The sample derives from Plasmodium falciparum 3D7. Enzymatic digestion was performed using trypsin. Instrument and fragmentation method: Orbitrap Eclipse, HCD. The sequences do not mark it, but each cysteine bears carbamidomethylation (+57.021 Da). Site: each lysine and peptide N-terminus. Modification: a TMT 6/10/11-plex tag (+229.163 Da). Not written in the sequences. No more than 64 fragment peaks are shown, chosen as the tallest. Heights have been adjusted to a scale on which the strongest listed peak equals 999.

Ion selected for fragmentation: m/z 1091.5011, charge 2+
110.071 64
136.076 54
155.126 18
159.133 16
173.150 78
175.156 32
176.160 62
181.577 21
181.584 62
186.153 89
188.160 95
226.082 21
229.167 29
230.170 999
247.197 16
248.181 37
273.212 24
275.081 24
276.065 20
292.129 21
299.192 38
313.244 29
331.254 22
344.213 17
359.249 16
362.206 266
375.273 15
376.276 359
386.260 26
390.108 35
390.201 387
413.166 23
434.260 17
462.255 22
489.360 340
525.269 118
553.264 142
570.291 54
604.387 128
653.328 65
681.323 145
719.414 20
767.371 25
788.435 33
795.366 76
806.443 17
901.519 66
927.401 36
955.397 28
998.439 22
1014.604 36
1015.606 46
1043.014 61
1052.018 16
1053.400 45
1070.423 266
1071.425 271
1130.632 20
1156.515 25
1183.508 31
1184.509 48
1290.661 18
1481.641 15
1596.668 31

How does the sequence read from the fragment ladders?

At charge 2+, a precursor m/z of 1091.5011 gives a neutral mass of 2180.988 Da.

The y-ion series, read from the C-terminus, with a start of 19.018 (water plus a proton):
y1 376.276: +357.258 = K(+229.16)
y2 489.360: +113.084 = L/I
y3 604.387: +115.027 = D
y4 719.414: +115.027 = D
Step from the last y ion to MH+: 1462.58 = an unassigned stretch

b ions in order from the N-terminus, measured from a proton (1.007):
b1 390.201: +389.194 = C(+57.02) with the terminal +229.16
b2 553.264: +163.063 = Y
b3 681.323: +128.059 = Q
b4 795.366: +114.043 = N
b5 955.397: +160.031 = C(+57.02)
b6 1070.423: +115.026 = D
b7 1183.508: +113.085 = L/I

From b 1183.508, y 719.414 and the neutral mass: 280.08 = an unassigned stretch

From these steps alone: CYQNCDL{280.08}DDLK. L = Leu or Ile.

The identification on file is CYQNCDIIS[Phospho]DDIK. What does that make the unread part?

IS[Phospho] accounts for the 280.08 gap (calc. 280.082).
Total: 2180.989 Da calculated, 2180.988 Da from the precursor.

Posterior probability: 0.99
Annotation: 136.076 [Imm-Y], 230.170 [cleaved tag], 275.081 [internal NC], 276.065 [internal CD], 292.129 [internal YQ], 359.249 [y1-NH3], 362.206 [a1], 376.276 [y1], 390.108 [internal NCD], 390.201 [b1], 489.360 [y2], 525.269 [a2], 553.264 [b2], 604.387 [y3], 653.328 [a3], 681.323 [b3], 719.414 [y4], 767.371 [a4], 788.435 [y5-H3PO4], 795.366 [b4], 901.519 [y6-H3PO4], 927.401 [a5], 955.397 [b5], 1014.604 [y7-H3PO4], 1015.606 [y7-H3PO4+i], 1053.400 [b6-NH3], 1070.423 [b6], 1071.425 [b6+i], 1183.508 [b7]